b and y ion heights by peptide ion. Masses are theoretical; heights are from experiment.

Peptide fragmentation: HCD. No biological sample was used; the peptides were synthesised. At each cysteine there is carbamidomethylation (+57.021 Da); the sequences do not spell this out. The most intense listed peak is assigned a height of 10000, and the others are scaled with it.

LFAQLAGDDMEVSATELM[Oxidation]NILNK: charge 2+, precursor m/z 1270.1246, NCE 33
147.113 ... 4465 y1
261.156 ... 10000 y2
261.160 ... 10000 b2
332.197 ... 3467 b3
374.240 ... 4236 y3
460.255 ... 3438 b4
487.324 ... 2627 y4
573.340 ... 1880 b5
601.367 ... 3152 y5
644.377 ... 2136 b6
748.402 ... 2676 y6
1249.646 ... 2869 y11

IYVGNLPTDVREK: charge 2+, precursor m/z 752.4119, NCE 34
147.113 ... 771 y1
276.155 ... 232 y2
277.155 ... 4150 b2
376.223 ... 536 b3
422.730 ... 584 y7++
432.257 ... 495 y3
433.245 ... 230 b4
531.325 ... 4014 y4
547.287 ... 911 b5
564.804 ... 380 y10++
614.338 ... 720 y11++
646.352 ... 274 y5
660.372 ... 316 b6
695.870 ... 303 y12++
747.400 ... 284 y6
844.452 ... 10000 y7
858.472 ... 263 b8
957.536 ... 1309 y8
1071.579 ... 1118 y9
1072.567 ... 306 b10
1128.601 ... 4771 y10
1227.669 ... 2435 y11
1228.668 ... 1442 b11
1390.733 ... 388 y12

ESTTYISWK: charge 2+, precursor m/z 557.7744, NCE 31
147.113 ... 6890 y1
217.082 ... 1583 b2
333.192 ... 5396 y2
348.689 ... 217 y5++
399.213 ... 998 y6++
419.177 ... 366 b4
420.224 ... 10000 y3
533.308 ... 6313 y4
696.372 ... 9390 y5
782.357 ... 371 b7
797.419 ... 3438 y6
898.467 ... 2316 y7
985.499 ... 906 y8

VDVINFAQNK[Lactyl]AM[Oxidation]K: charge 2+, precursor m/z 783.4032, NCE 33
147.113 ... 1256 y1
215.103 ... 5332 b2
294.148 ... 1554 y2
314.171 ... 10000 b3
365.185 ... 2305 y3
427.255 ... 380 b4
513.258 ... 4497 y8++
565.301 ... 1365 y4
679.344 ... 2734 y5
688.366 ... 562 b6
807.403 ... 2747 y6
878.440 ... 4446 y7
1025.508 ... 2893 y8
1139.551 ... 4619 y9
1252.635 ... 1022 y10

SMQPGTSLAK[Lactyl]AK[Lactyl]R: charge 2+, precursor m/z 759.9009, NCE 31
175.119 ... 3088 y1
219.080 ... 4856 b2
347.138 ... 1279 b3
375.235 ... 636 y2
446.272 ... 2100 y3
537.268 ... 232 b10++
538.309 ... 51 y9++
572.787 ... 183 b11++
586.835 ... 4800 y10++
602.260 ... 29 b6
646.388 ... 1674 y4
650.865 ... 22 y11++
689.292 ... 56 b7
717.425 ... 2455 y5
830.509 ... 1635 y6
917.541 ... 2247 y7
1018.589 ... 625 y8
1073.530 ... 286 b10
1075.611 ... 1306 y9
1172.663 ... 10000 y10
1300.722 ... 125 y11

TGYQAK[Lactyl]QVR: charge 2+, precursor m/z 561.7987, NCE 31
159.076 ... 1561 b2
175.119 ... 10000 y1
274.187 ... 1169 y2
322.140 ... 1382 b3
361.179 ... 608 b6++
402.246 ... 1471 y3
425.209 ... 826 b7++
450.198 ... 1274 b4
482.764 ... 1691 y7++
602.362 ... 2583 y4
673.399 ... 6011 y5
801.458 ... 4961 y6
948.479 ... 461 b8
964.521 ... 509 y7
1021.543 ... 647 y8

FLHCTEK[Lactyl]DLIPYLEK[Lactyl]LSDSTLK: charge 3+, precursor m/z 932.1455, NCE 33
147.113 ... 6792 y1
260.197 ... 6255 y2
261.160 ... 513 b2
361.245 ... 471 y3
382.213 ... 510 y7++
398.219 ... 1520 b3
448.277 ... 1356 y4
558.249 ... 463 b4
563.304 ... 1476 y5
650.336 ... 3447 y6
733.393 ... 2957 y12++
763.420 ... 3079 y7
916.450 ... 1251 b14++
963.536 ... 3262 y8
988.456 ... 981 b7
1092.578 ... 3594 y9
1205.662 ... 3660 y10
1368.726 ... 1387 y11
1465.778 ... 10000 y12
1691.947 ... 563 y14

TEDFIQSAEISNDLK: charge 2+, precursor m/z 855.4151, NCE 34
147.113 ... 842 y1
231.098 ... 3125 b2
260.197 ... 1398 y2
346.124 ... 10000 b3
375.224 ... 572 y3
489.267 ... 1052 y4
493.193 ... 2874 b4
576.299 ... 3777 y5
606.277 ... 601 b5
689.383 ... 2008 y6
818.425 ... 1649 y7
889.463 ... 2556 y8
976.495 ... 5942 y9
1104.553 ... 4346 y10
1217.637 ... 3252 y11
1364.706 ... 601 y12
1479.733 ... 620 y13

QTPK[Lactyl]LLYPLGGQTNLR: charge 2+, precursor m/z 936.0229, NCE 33
175.119 ... 827 y1
230.114 ... 402 b2
288.203 ... 171 y2
327.166 ... 146 b3
402.246 ... 109 y3
478.270 ... 205 y9++
527.282 ... 151 b4
688.374 ... 286 y6
745.395 ... 809 y7
821.470 ... 683 y14++
858.479 ... 360 y8
955.532 ... 10000 y9
1118.595 ... 5142 y10
1231.679 ... 3433 y11
1344.763 ... 2197 y12
1544.880 ... 347 y13
1641.932 ... 2056 y14

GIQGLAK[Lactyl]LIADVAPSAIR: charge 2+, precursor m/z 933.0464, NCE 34
171.113 ... 1375 b2
175.119 ... 3435 y1
288.203 ... 533 y2
299.171 ... 2087 b3
356.193 ... 1832 b4
359.240 ... 341 y3
446.272 ... 251 y4
469.277 ... 767 b5
540.314 ... 825 b6
543.325 ... 5366 y5
614.362 ... 3733 y6
713.430 ... 6094 y7
740.430 ... 1126 b7
828.457 ... 3679 y8
853.514 ... 614 b8
899.495 ... 8203 y9
966.598 ... 273 b9
1012.579 ... 10000 y10
1037.635 ... 206 b10
1125.663 ... 8408 y11
1325.779 ... 6230 y12
1396.816 ... 7266 y13
1509.900 ... 569 y14
1566.921 ... 2302 y15